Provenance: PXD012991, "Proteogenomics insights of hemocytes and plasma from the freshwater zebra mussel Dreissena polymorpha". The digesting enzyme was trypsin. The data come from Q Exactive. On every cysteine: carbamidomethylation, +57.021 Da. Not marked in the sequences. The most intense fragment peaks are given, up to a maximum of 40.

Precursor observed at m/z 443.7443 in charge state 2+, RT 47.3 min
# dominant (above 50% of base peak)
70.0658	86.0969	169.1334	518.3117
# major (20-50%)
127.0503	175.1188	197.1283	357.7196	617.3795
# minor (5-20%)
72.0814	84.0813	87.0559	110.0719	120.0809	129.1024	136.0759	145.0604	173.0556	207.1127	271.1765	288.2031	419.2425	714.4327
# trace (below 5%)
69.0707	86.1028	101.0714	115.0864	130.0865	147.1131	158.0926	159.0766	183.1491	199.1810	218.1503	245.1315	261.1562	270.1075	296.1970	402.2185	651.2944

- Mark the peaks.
  175.1188 = y(1) +R; 288.2031 = y(2) +L; 419.2425 = y(3) +M; 518.3117 = y(4) +V; 617.3795 = y(5) +V; 714.4327 = y(6) +P; 357.7196 = y(6)^2; 173.0556 = b(2) +GD; 270.1075 = b(3) +P; 158.0926 = y(1)-17; 271.1765 = y(2)-17; 402.2185 = y(3)-17; 145.0604 = a(2); 169.1334 = internal PV-28; 197.1283 = internal PV; 245.1315 = internal ML; 296.1970 = internal PVV; 70.0658 = immonium P; 72.0814 = immonium V; 86.0969 = immonium L/I

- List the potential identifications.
  #1 GDPVVMLR (very high, 99%)